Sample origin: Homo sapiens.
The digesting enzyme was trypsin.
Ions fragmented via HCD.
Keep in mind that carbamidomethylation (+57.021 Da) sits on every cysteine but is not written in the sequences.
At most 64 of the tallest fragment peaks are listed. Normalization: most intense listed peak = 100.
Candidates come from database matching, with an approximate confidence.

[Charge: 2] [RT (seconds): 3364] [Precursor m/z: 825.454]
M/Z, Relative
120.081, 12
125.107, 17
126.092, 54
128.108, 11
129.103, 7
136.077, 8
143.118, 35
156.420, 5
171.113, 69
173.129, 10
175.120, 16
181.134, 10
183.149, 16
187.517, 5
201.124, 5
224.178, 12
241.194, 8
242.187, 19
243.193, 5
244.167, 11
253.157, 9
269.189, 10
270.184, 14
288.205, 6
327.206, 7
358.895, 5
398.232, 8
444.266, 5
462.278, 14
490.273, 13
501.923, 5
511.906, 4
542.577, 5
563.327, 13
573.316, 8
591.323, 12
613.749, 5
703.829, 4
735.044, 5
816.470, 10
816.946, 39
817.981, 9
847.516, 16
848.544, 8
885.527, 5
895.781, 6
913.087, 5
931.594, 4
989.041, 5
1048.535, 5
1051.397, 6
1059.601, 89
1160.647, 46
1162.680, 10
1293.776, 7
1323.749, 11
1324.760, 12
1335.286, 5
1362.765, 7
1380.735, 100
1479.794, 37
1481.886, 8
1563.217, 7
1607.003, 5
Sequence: (+42.01)-KVGYTPDWIFLLR
Estimated probability: 0.99
PTMs: acetylation on the N-terminus | Elemental formula: C81H120N18O19 | Calculated monoisotopic mass: 1648.8977 Da | Cleavages seen: 8 of 12 | Measured neutral mass: 1648.893 Da
Peak assignments:
y1: 175.12
y2: 288.21
y6: 847.52
y8: 1059.60
y9: 1160.65
y11: 1380.74
y12: 1479.79
b1: 171.11
b2: 270.18
b3: 327.21
b4: 490.27
b5: 591.32
b2-NH3: 253.16
a1: 143.12
a2: 242.19
p-NH3^2: 816.95
F immonium: 120.08
Y immonium: 136.08